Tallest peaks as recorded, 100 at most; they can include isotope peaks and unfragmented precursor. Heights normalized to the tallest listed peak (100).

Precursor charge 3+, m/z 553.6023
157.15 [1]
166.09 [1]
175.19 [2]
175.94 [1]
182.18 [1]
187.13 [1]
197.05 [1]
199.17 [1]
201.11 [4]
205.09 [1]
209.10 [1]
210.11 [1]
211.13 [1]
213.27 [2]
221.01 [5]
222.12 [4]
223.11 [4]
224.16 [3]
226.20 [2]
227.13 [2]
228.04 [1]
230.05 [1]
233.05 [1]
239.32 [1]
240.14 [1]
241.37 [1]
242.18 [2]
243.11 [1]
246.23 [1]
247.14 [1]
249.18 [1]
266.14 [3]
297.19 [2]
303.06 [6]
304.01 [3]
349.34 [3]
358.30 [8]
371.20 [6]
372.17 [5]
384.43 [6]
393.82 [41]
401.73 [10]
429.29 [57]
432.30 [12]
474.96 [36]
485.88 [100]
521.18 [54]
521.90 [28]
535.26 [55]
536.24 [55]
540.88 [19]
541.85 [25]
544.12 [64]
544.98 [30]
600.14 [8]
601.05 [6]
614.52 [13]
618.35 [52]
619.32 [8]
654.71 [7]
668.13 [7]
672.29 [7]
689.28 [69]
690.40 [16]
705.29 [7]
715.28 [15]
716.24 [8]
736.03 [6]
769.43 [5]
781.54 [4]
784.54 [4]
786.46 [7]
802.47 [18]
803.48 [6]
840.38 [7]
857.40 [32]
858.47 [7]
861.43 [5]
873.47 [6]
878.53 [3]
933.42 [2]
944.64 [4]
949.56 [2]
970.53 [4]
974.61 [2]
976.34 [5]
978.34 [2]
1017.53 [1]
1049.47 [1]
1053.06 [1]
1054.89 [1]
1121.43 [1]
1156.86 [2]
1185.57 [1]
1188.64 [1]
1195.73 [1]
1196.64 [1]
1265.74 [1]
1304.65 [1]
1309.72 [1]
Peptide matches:
1. [+42.0106]-QASNLETAIADAEQR	likely, 70%
Assignments: 242.18 b2 | 393.82 b7^2 | 401.73 y7^2 | 429.29 b8^2 | 432.30 y3 | 485.88 b9^2 | 521.18 b10^2 | 614.52 b12^2 | 618.35 y5 | 619.32 y5+i | 672.29 y6-NH3 | 689.28 y6 | 690.40 y6+i | 736.03 y14-H2O^2 | 769.43 b7-NH3 | 786.46 b7 | 802.47 y7 | 803.48 y7+i | 857.40 b8 | 858.47 b8+i | 873.47 y8 | 970.53 b9 | 974.61 y9

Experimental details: The digest was prepared with trypsin. MS used: LTQ Orbitrap Velos. Fragment tolerance: 0.5 m/z.